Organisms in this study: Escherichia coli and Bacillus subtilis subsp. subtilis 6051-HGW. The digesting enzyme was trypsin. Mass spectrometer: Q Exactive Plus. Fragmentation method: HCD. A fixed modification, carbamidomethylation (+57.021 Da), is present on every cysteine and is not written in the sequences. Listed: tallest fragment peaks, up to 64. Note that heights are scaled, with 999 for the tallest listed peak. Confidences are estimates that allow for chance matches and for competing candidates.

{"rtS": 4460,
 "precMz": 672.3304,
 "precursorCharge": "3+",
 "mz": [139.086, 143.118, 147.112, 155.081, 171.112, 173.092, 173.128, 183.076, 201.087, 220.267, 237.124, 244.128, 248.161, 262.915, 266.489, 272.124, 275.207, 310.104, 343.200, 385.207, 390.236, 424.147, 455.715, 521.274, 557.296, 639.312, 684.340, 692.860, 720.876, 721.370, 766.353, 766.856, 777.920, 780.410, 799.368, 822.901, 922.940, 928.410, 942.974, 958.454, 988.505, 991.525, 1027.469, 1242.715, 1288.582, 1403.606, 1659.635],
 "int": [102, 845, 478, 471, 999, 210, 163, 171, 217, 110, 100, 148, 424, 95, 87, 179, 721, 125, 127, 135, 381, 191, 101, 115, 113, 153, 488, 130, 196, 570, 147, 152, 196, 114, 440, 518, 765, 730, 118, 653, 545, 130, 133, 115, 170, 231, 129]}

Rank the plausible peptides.
VAAELKDFNVEDYMDKK - 99%

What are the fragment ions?
b2+ = 171.112 | a2+ = 143.118 | y15++ = 922.940 | y7+ = 928.410 | y2+ = 275.207 | y16++ = 958.454 | b9+ = 988.505 | y13++ = 822.901 | y5+ = 684.340 | y1+ = 147.112 | y6+ = 799.368 | y3+ = 390.236 | y11+ = 1403.606 | internal-AE = 201.087 | internal-AE-CO = 173.092 | internal-AAE = 272.124 | internal-AE-H2O = 183.076 | y10+ = 1288.582 | y12++ isotope = 766.856 | internal-KD = 244.128 | y12++ = 766.353 | internal-AAEL = 385.207 | y8+ = 1027.469 | y4+ = 521.274

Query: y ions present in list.
y1, y2, y3, y4, y5, y6, y7, y8, y10, y11, y12, y13, y15 and y16.

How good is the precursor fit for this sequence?
Taking 672.3312 as the calculated m/z, the error equals -1.2 ppm.

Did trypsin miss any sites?
After K6 and K16; 2 in total.